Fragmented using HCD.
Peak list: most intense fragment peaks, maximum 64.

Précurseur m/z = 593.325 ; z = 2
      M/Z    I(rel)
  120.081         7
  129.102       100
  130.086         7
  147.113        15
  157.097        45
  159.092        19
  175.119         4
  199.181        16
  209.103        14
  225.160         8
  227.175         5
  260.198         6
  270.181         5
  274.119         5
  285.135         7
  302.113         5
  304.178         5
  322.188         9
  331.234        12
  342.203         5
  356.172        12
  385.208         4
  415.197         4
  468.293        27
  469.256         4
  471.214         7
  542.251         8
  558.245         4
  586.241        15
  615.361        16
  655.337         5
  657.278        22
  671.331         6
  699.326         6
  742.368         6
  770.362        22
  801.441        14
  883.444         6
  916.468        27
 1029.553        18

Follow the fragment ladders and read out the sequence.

From precursor m/z 593.325 and charge 2+, the neutral mass comes to 1184.635 Da.

y ions read from the C-terminal end; the starting point is water plus a proton (19.018):
y1 147.113: +128.095 = K
y2 260.198: +113.085 = L/I
y3 331.234: +71.036 = A
y4 468.293: +137.059 = H
y5 615.361: +147.068 = F
y6 801.441: +186.080 = W
y7 916.468: +115.027 = D
y8 1029.553: +113.085 = L/I
Subtract the last y ion from the whole peptide (MH+): 156.09 = a gap, perhaps R, or G + V

b series from the N-terminal end, starting value H+ (1.007):
b? 157.097: +156.090 = a gap, perhaps R, or G + V
b? 270.181: +113.084 = L/I
b? 385.208: +115.027 = D

What the steps support is (156.090 Da)LDWFHALK; they leave the rest open. L = Leu or Ile.

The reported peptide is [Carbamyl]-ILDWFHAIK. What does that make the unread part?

156.090: [Carbamyl]-I, 156.090 by calculation
Peptide mass: 1184.634 Da (calculated).

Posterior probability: 99%
Fragment assignments: immonium F at 120.081; a1 at 129.102; y1-NH3 at 130.086; y1 at 147.113; b1 at 157.097; immonium W at 159.092; internal-HA at 209.103; y2 at 260.198; b2 at 270.181; internal-DW-CO at 274.119; internal-FH at 285.135; internal-DW at 302.113; internal-HAI at 322.188; y3 at 331.234; internal-FHA at 356.172; b3 at 385.208; internal-LDW at 415.197; y4 at 468.293; internal-FHAI at 469.256; internal-WFH at 471.214; internal-WFHA at 542.251; internal-DWFH at 586.241; y5 at 615.361; y6 at 801.441; y7 at 916.468; y8 at 1029.553